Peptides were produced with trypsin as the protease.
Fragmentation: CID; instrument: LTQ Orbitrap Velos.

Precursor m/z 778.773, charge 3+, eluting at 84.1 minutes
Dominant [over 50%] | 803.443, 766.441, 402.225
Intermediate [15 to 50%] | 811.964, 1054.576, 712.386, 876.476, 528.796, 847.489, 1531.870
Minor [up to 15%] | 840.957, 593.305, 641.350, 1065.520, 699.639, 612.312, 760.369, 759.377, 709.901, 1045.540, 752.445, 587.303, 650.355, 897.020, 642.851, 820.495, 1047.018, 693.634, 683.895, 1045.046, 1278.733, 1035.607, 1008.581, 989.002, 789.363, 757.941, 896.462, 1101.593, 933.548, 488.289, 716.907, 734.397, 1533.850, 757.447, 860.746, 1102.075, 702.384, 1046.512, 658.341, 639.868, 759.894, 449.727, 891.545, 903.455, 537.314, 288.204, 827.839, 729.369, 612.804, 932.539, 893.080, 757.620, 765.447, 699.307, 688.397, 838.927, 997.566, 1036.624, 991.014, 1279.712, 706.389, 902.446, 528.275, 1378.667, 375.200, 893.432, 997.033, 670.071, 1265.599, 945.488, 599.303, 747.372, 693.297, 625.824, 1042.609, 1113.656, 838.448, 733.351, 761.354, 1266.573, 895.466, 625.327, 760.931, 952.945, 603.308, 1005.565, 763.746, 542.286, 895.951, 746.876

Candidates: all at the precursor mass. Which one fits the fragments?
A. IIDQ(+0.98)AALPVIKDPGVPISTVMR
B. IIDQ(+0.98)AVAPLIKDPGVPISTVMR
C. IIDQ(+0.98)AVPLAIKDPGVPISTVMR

IIDQ(+0.98)AVAPLIKDPGVPISTVMR, candidate B.

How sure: 98%
Peaks accounted for:
mz,ion
593.305,y5
706.389,y6
803.443,y7
402.225,y7++
528.796,y10++
650.355,y12++
811.964,y15++
847.489,y16++
897.020,y17++
932.539,y18++
1054.576,y20++
542.286,b5
641.350,b6
712.386,b7
1035.607,b10
1278.733,b12
639.868,b12++
688.397,b13++
716.907,b14++
1531.870,b15
766.441,b15++